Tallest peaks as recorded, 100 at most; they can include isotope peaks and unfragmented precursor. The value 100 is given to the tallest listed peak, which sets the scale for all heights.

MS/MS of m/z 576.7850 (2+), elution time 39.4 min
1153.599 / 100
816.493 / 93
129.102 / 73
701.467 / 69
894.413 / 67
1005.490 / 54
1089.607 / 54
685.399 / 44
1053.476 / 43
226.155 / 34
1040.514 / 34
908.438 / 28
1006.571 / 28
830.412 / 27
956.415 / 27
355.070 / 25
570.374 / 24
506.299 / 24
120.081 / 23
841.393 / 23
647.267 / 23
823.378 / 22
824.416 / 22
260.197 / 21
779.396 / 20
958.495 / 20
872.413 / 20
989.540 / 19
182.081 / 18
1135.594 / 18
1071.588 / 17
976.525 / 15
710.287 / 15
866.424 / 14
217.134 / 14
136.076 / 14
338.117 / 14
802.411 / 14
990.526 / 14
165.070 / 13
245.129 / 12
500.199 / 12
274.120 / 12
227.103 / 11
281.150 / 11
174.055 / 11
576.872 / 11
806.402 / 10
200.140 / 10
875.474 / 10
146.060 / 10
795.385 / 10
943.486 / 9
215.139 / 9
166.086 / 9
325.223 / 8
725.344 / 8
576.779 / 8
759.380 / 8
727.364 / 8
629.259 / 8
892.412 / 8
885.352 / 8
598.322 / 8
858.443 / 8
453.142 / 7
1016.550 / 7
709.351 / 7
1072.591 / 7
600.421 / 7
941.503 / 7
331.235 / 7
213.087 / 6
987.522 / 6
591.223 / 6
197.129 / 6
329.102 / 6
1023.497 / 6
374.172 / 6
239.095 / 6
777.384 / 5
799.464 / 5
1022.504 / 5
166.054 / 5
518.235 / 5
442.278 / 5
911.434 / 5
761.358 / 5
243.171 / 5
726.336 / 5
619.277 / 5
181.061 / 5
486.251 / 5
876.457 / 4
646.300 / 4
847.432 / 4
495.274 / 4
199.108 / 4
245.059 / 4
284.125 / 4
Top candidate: FPEGSEPKVY (0.99)
Modified residues: none | Formula: C54H77N11O17 | Mass error: +4.8 ppm | Intensity explained: 18% | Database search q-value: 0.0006 | Source protein: Ubiquitin thioesterase OTUB1 (OTUB1, Q96FW1) | Protein's organism: Homo sapiens | Observed mass: 1151.555 Da | Stretches of unproven order: G4-E6, P7-K8
Annotation: [(1005.490, "y9"), (908.438, "y8"), (506.299, "y4"), (120.081, "imm(F)"), (647.267, "b6"), (779.396, "y7"), (872.413, "b8"), (182.081, "y1"), (217.134, "a2"), (136.076, "imm(Y)"), (245.129, "b2"), (281.150, "y2"), (576.779, "p^2"), (629.259, "b6-H2O"), (374.172, "b3"), (619.277, "a6"), (486.251, "b9^2")]

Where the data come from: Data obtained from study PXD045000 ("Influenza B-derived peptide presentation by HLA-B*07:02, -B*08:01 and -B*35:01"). Sample source (organism): Homo sapiens. Recorded for this sample: strain: C1R.B*35:01; material: B-lymphoblastoid cells; genotype: transfected with HLA-B*35:01; treatment: uninfected; extract: HLA class I peptides immunopurified with W6/32 antibody; fraction: pool 3. Protease digestion: not performed. Acquisition instrument: Q Exactive.